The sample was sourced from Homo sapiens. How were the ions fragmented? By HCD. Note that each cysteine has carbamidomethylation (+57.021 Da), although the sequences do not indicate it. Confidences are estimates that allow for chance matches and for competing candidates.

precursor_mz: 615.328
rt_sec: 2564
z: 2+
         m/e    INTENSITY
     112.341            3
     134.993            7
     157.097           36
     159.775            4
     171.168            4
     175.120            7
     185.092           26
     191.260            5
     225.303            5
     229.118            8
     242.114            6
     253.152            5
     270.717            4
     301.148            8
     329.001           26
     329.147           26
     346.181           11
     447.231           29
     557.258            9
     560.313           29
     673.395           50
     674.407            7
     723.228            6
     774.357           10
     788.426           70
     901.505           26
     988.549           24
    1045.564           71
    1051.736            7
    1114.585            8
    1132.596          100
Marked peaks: 175.120 is y1, 346.181 is y3, 447.231 is y4, 560.313 is y5, 673.395 is y6, 788.426 is y7, 901.505 is y8, 988.549 is y9, 1045.564 is y10, 1132.596 is y11, 185.092 is b2, 242.114 is b3, 329.147 is b4, 557.258 is b6, 1114.585 is y11-H2O, 157.097 is a2, 301.148 is a4, 229.118 is internal-LD
First choice: PSGSLDLLTGNR (0.99)
Theoretical neutral mass: 1228.6412 Da | Intensity explained: 85% | Bonds covered: 10 of 11 | Protein's organism: Homo sapiens | Measured neutral mass: 1228.641 Da